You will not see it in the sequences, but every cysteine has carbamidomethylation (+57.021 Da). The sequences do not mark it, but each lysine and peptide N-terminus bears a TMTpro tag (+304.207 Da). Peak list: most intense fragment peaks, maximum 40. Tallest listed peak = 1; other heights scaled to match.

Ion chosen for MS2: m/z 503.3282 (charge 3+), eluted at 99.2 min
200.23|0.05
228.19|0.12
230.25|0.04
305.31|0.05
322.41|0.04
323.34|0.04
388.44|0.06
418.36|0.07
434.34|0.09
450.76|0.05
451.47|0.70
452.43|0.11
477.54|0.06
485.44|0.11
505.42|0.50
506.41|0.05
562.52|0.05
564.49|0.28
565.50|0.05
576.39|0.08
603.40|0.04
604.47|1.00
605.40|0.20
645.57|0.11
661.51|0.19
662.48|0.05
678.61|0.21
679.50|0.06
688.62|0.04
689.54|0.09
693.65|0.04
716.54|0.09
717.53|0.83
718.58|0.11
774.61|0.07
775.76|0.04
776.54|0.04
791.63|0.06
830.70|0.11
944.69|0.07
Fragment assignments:
b1: 434.34
y1: 451.47
y1+i: 452.43
b2: 505.42
b2+i: 506.41
y2: 564.49
y2+i: 565.50
a3: 576.39
b3: 604.47
b3+i: 605.40
y3-17: 661.51
y3-17+i: 662.48
y3: 678.61
y3+i: 679.50
a4: 689.54
b4: 717.53
b4+i: 718.58
y4-17: 774.61
y4-17+i: 775.76
y4: 791.63
b5: 830.70
b6: 944.69
ID: EAVLLNLK [0.99]
Elemental formula: C57[13C]14H124N12[15N]4O18
Calculated monoisotopic mass: 1506.9631 Da
Precursor error: -0.2 ppm
Intensity explained: 82%
Bond coverage: 7 of 7
Observed mass: 1506.963 Da
Order not shown by the fragments: none

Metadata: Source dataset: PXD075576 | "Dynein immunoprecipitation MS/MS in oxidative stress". The biological material was derived from Homo sapiens. Proteolysis was carried out with trypsin. Spectra from Orbitrap Eclipse, fragmentation method HCD. Fragments were measured at unit resolution, so match them within 0.5 m/z.